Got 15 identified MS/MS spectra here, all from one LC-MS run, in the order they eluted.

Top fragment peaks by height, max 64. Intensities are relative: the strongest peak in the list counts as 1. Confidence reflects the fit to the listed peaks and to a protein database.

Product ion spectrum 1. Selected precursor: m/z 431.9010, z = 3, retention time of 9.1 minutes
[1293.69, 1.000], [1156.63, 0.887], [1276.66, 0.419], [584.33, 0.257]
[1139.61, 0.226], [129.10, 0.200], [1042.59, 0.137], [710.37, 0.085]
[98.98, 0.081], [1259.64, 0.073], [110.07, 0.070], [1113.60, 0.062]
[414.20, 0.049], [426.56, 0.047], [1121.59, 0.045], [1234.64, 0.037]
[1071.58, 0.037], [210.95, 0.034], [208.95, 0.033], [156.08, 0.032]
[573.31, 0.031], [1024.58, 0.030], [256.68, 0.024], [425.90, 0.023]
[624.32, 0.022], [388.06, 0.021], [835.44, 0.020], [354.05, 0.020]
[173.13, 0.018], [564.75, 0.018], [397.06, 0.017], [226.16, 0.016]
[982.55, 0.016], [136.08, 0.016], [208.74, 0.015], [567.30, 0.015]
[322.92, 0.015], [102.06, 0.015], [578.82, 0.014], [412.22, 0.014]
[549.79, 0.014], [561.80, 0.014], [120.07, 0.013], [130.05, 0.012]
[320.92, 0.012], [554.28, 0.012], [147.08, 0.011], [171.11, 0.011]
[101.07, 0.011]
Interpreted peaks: 1293.69 = precursor+, 584.33 = b5+, 710.37 = y6+, 110.07 = Imm-H, 1121.59 = b10-NH3+, 156.08 = y1+, 1024.58 = b9+, 425.90 = precursor-H2O+++, 624.32 = b6-NH3+, 567.30 = b5-NH3+, 554.28 = y4+, 101.07 = Imm-Q
ID: RRVGDGVQRNH
Posterior probability: 0.90
PTMs: none | Elemental formula: C51H88N24O16 | Theoretical neutral mass: 1292.6810 Da | Precursor error: +0.1 ppm | Share of listed intensity explained: 37%

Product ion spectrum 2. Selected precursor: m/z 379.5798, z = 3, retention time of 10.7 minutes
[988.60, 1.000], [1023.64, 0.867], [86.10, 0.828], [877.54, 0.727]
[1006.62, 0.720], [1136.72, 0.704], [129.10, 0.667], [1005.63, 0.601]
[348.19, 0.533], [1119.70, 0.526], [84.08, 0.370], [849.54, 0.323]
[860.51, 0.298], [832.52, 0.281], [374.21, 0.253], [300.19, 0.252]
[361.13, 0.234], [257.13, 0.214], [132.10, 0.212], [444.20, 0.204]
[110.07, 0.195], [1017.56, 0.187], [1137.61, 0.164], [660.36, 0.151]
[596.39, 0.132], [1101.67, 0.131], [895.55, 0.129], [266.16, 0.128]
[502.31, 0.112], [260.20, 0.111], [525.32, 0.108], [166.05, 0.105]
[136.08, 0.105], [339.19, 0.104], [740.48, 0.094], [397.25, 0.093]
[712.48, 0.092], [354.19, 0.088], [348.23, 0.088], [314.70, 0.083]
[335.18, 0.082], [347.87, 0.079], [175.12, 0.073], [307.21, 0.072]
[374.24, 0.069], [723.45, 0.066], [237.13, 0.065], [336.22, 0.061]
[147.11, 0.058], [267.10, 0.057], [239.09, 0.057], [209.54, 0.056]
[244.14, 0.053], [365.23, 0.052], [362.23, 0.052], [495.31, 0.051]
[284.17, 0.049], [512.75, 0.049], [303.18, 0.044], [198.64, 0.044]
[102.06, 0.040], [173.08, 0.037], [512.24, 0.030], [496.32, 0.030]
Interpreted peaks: 988.60 = b8-NH3+, 86.10 = Imm-L/I, 877.54 = b7+, 1136.72 = precursor+, 1005.63 = b8+, 84.08 = Imm-K-NH3, 849.54 = a7+, 860.51 = b7-NH3+, 132.10 = y1+, 110.07 = Imm-H, 260.20 = y2+, 525.32 = b4-NH3+, 740.48 = b6+, 397.25 = y3+, 712.48 = a6+, 723.45 = b6-NH3+, 365.23 = internal VHK, 362.23 = b6-NH3++, 198.64 = b3-NH3++, 102.06 = Imm-E, 496.32 = y4+
ID: KRKEVVHKI
Posterior probability: 0.99
PTMs: none | Elemental formula: C51H93N17O12 | Theoretical neutral mass: 1135.7190 Da | Precursor error: -1.2 ppm | Share of listed intensity explained: 45%

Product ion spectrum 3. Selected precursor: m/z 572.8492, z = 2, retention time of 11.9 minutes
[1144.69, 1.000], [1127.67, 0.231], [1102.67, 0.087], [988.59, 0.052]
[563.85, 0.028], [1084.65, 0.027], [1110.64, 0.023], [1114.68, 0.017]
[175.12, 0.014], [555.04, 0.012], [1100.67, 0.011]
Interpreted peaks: 1144.69 = precursor+, 988.59 = y8+, 563.85 = precursor-H2O++, 175.12 = y1+
ID: RRSKEITVR
Posterior probability: 0.90
PTMs: none | Elemental formula: C47H89N19O14 | Theoretical neutral mass: 1143.6836 Da | Precursor error: +0.2 ppm | Share of listed intensity explained: 73%

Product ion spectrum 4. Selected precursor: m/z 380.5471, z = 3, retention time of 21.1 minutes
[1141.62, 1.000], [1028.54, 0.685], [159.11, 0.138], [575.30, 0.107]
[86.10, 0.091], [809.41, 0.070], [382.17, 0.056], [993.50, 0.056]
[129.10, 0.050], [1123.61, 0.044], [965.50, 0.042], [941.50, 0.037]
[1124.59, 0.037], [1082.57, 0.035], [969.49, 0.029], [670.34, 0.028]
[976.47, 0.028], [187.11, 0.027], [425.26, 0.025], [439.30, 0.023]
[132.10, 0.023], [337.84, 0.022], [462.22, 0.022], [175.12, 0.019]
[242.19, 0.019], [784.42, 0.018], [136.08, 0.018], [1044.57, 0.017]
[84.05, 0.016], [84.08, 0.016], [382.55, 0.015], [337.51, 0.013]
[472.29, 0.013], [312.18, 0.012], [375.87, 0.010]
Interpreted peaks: 86.10 = Imm-L/I, 965.50 = b8+, 425.26 = y3+, 175.12 = y1+, 84.05 = Imm-E-H2O, 312.18 = y2+
ID: QRTESIIHR
Posterior probability: 0.90
PTMs: none | Elemental formula: C47H82N18O15 | Theoretical neutral mass: 1138.6207 Da | Precursor error: -1.1 ppm | Share of listed intensity explained: 7%

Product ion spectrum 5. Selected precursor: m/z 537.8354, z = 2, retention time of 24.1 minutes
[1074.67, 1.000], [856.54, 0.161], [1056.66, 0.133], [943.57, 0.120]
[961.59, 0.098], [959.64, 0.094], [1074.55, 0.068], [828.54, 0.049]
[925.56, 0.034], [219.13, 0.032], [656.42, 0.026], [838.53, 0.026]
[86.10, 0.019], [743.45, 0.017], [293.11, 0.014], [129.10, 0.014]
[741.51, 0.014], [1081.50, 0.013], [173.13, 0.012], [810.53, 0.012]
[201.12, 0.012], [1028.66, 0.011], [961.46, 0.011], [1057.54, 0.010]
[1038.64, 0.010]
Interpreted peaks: 1074.67 = precursor+, 856.54 = b7+, 943.57 = b8+, 959.64 = y8+, 828.54 = a7+, 925.56 = b8-H2O+, 219.13 = y2+, 656.42 = b5+, 838.53 = b7-H2O+, 86.10 = Imm-L/I, 743.45 = b6+, 201.12 = y2-H2O+
ID: DRKKKSISL
Posterior probability: 0.99
PTMs: none | Elemental formula: C46H87N15O14 | Theoretical neutral mass: 1073.6557 Da | Precursor error: +0.5 ppm | Share of listed intensity explained: 79%

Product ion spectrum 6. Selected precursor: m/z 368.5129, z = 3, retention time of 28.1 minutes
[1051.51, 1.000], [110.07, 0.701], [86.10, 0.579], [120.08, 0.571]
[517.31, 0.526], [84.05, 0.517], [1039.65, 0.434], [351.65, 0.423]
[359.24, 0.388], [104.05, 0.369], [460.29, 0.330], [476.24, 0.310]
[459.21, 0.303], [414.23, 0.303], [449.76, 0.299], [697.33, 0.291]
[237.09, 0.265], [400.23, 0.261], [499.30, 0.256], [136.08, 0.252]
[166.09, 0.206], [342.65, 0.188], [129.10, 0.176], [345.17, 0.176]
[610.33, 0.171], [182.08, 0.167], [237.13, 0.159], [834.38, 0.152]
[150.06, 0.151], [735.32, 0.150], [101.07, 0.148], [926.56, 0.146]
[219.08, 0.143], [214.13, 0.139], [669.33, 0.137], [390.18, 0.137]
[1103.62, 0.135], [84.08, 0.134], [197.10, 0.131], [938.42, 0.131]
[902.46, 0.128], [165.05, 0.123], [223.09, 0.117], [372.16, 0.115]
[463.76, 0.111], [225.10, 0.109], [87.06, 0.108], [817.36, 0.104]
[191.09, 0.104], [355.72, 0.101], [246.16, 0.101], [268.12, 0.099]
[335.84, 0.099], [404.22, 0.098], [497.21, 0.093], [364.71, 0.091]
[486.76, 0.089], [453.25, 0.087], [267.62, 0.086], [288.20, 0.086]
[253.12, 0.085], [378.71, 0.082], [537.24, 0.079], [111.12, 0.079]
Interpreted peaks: 110.07 = Imm-H, 120.08 = Imm-F, 84.05 = Imm-Q-NH3, 697.33 = b6-NH3+, 166.09 = y1+, 834.38 = b7-NH3+, 101.07 = a1+, 390.18 = y3+, 372.16 = y3-H2O+, 87.06 = Imm-N, 497.21 = b4-NH3+, 253.12 = y2+
ID: QRDNTVHSF
Posterior probability: 0.90
PTMs: none | Elemental formula: C46H70N16O16 | Theoretical neutral mass: 1102.5156 Da | Precursor error: +1.2 ppm | Share of listed intensity explained: 23%
Likely interfering peptide: GRMNQGTARL, 3+, precursor 368.53. Ions: 214.13 = b2+, 288.20 = y2+, 345.17 = b3+, 359.24 = y3+, 459.21 = b4+, 460.29 = y4+, 517.31 = y5+

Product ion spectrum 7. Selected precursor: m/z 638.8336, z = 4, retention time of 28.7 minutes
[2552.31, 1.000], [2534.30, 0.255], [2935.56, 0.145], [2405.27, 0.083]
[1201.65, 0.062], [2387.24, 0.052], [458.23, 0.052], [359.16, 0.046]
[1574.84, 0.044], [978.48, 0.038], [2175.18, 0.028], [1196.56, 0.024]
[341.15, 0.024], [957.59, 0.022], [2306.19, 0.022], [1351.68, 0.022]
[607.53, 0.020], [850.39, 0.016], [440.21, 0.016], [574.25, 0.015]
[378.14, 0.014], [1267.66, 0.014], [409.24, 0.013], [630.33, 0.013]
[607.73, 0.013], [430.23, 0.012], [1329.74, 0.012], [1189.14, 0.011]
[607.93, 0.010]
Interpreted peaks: 2552.31 = precursor+, 2405.27 = b23+, 1201.65 = y12+, 2387.24 = b23-H2O+, 1574.84 = y16+, 978.48 = b8+, 2175.18 = y21+, 2306.19 = b22+, 1351.68 = b12+, 850.39 = b7+, 378.14 = b3+, 409.24 = y8++, 1329.74 = y13+
ID: [Gln->pyro-Glu]-QEHSKAWKGTSKPGTESGLKGKVE
Posterior probability: 0.90
PTMs: cyclisation to pyroglutamate on the N-terminus | Elemental formula: C111H178N32O37 | Theoretical neutral mass: 2551.3031 Da | Precursor error: +0.9 ppm | Share of listed intensity explained: 67%

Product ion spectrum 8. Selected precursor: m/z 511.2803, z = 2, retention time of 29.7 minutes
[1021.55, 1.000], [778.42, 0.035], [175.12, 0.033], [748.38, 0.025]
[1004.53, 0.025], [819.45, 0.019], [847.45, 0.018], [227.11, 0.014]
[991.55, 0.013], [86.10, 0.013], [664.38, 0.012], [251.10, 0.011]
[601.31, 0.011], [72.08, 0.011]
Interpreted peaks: 1021.55 = precursor+, 778.42 = y7+, 175.12 = y1+, 748.38 = b7+, 819.45 = a8+, 847.45 = b8+, 227.11 = b2-NH3+, 664.38 = y6+, 601.31 = b6+, 72.08 = Imm-V
ID: SRNGSVFVR
Posterior probability: 0.90
PTMs: none | Elemental formula: C43H72N16O13 | Theoretical neutral mass: 1020.5465 Da | Precursor error: -0.4 ppm | Share of listed intensity explained: 95%

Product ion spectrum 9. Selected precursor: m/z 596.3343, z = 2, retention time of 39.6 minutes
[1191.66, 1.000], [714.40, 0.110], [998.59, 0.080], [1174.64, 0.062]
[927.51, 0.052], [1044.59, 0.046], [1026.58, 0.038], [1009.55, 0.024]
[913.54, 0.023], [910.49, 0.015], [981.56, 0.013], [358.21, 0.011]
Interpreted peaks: 1191.66 = precursor+, 714.40 = b6+, 998.59 = a9+, 927.51 = b8+, 1026.58 = b9+, 1009.55 = b9-NH3+, 910.49 = b8-NH3+
ID: RRKGTDVNVF
Posterior probability: 0.90
PTMs: none | Elemental formula: C51H86N18O15 | Theoretical neutral mass: 1190.6520 Da | Precursor error: +1.7 ppm | Share of listed intensity explained: 89%

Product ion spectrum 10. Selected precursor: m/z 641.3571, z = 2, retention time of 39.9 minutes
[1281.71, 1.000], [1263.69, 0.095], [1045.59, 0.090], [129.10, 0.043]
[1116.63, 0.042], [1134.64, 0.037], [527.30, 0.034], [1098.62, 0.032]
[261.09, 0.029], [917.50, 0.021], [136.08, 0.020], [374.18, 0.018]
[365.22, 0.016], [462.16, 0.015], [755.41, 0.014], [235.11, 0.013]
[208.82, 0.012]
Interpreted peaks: 1281.71 = precursor+, 1045.59 = b8+, 1116.63 = b9+, 527.30 = b4+, 1098.62 = b9-H2O+, 917.50 = b7+, 365.22 = y3+, 755.41 = y6+
ID: RRVDDFKKAF
Posterior probability: 0.90
PTMs: none | Elemental formula: C58H92N18O15 | Theoretical neutral mass: 1280.6990 Da | Precursor error: +0.5 ppm | Share of listed intensity explained: 82%

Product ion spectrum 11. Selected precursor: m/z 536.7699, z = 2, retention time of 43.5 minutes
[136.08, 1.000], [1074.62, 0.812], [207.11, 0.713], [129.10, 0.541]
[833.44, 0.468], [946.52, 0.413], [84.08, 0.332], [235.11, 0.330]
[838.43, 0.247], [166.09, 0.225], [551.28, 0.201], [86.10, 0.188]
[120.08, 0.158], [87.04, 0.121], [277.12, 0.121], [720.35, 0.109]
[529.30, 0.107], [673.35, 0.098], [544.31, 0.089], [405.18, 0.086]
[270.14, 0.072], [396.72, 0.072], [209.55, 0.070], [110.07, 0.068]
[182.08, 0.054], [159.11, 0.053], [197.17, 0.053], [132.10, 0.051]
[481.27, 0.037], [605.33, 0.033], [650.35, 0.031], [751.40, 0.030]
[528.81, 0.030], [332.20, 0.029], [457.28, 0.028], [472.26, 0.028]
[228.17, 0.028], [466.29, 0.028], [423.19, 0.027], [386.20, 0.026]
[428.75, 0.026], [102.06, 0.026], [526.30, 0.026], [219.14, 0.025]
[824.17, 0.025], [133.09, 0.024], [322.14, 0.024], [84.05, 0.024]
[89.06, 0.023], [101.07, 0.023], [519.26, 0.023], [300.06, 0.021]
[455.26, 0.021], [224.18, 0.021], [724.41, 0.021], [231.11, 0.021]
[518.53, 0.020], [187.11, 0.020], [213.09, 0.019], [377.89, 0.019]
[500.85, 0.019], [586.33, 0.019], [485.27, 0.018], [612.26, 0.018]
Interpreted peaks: 136.08 = Imm-Y, 207.11 = a2+, 84.08 = Imm-K-NH3, 235.11 = b2+, 838.43 = y7+, 166.09 = y1+, 551.28 = y4+, 120.08 = Imm-F, 277.12 = y2-H2O+, 405.18 = b4-H2O+, 650.35 = b6+, 751.40 = y6+, 457.28 = internal TVKQ, 228.17 = internal VK, 423.19 = b4+, 386.20 = internal KQE, 102.06 = Imm-E, 322.14 = b3+, 84.05 = Imm-E-H2O, 101.07 = Imm-Q, 485.27 = internal VKQE
ID: YASTVKQEF
Posterior probability: 0.99
PTMs: none | Elemental formula: C49H73N11O16 | Theoretical neutral mass: 1071.5237 Da | Precursor error: +1.5 ppm | Share of listed intensity explained: 48%

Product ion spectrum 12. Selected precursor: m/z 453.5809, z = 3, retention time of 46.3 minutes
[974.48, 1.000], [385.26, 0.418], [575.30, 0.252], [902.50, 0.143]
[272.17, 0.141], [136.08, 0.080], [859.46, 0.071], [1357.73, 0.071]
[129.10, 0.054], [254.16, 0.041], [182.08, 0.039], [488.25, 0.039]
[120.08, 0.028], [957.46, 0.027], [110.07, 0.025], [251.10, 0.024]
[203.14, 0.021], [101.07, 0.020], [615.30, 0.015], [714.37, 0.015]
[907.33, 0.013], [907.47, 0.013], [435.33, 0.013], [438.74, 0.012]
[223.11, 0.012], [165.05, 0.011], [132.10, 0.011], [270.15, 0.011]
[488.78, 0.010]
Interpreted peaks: 974.48 = b8+, 385.26 = y3+, 575.30 = b4+, 859.46 = b7+, 254.16 = internal PR, 120.08 = Imm-F, 957.46 = b8-NH3+, 101.07 = Imm-Q, 615.30 = b5-NH3+, 714.37 = b6-NH3+, 132.10 = y1+
ID: RRFDGVQDPRI
Posterior probability: 0.90
PTMs: none | Elemental formula: C58H95N21O17 | Theoretical neutral mass: 1357.7215 Da | Precursor error: -0.4 ppm | Share of listed intensity explained: 72%

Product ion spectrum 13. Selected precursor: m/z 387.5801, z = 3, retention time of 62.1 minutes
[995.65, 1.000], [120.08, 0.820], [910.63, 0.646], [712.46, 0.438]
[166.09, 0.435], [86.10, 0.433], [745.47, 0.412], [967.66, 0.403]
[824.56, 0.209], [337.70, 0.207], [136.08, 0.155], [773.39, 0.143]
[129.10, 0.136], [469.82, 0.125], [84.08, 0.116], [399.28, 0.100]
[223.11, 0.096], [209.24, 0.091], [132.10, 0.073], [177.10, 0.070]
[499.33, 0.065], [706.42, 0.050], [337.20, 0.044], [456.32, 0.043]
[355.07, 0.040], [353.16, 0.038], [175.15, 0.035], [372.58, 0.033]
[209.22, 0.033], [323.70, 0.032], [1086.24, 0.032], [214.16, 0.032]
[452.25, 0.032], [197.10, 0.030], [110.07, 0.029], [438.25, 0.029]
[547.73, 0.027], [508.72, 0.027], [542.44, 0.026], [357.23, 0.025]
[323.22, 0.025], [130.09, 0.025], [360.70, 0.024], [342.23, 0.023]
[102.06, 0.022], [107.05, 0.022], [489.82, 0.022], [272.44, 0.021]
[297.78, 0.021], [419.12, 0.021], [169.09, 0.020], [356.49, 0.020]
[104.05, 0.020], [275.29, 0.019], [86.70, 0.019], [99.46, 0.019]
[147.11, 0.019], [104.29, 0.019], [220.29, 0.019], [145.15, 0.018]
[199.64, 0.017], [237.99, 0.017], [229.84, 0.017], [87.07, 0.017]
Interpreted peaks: 995.65 = b9+, 120.08 = Imm-F, 712.46 = b6+, 166.09 = y1+, 86.10 = Imm-L/I, 967.66 = a9+, 469.82 = b8++, 84.08 = Imm-K-NH3, 223.11 = y2+, 706.42 = y6+, 197.10 = b2-NH3+, 342.23 = b3+
ID: GRKITRIIGF
Posterior probability: 0.99
PTMs: none | Elemental formula: C53H93N17O12 | Theoretical neutral mass: 1159.7190 Da | Precursor error: -0.4 ppm | Share of listed intensity explained: 54%

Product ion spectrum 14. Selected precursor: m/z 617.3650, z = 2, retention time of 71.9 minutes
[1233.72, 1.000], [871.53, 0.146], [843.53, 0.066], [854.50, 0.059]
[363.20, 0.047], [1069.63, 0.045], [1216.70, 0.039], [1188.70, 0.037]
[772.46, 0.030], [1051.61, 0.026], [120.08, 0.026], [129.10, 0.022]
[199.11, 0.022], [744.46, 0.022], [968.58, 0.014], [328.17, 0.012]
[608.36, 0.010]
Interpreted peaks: 1233.72 = precursor+, 871.53 = b7+, 843.53 = a7+, 854.50 = b7-NH3+, 363.20 = y3+, 1069.63 = b9+, 772.46 = b6+, 1051.61 = b9-H2O+, 120.08 = Imm-F, 744.46 = a6+, 968.58 = b8+, 608.36 = precursor-H2O++
ID: RRFVNVVPTF-[Amidated]
Posterior probability: 0.90
PTMs: amidation on the C-terminus | Elemental formula: C58H92N18O12 | Theoretical neutral mass: 1232.7142 Da | Precursor error: +1.0 ppm | Share of listed intensity explained: 92%

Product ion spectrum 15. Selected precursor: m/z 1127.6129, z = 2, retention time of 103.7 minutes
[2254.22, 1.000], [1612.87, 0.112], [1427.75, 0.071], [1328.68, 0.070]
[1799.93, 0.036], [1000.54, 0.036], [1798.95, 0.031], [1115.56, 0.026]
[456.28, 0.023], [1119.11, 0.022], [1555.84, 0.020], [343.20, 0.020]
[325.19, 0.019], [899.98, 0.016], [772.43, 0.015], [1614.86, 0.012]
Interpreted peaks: 2254.22 = precursor+, 1612.87 = y16+, 1427.75 = y14+, 1328.68 = y13+, 1000.54 = y10+, 1798.95 = y17+, 1115.56 = y11+, 456.28 = b5+, 1119.11 = precursor-NH3++, 1555.84 = y15+, 343.20 = b4+, 325.19 = b4-H2O+, 899.98 = y17++, 772.43 = y8+
ID: AVTALWGKVNVDEVGGEALGRL
Posterior probability: 0.90
PTMs: none | Elemental formula: C100H164N28O31 | Theoretical neutral mass: 2253.2117 Da | Precursor error: -0.2 ppm | Share of listed intensity explained: 97%

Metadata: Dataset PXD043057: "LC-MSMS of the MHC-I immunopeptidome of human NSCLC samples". Sample: Homo sapiens. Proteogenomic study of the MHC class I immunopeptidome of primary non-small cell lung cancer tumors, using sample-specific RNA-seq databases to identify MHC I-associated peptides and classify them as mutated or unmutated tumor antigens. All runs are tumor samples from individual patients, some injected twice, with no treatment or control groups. Peptides analyzed as is, no protease digest. Tandem mass spectra were obtained on orbitrap.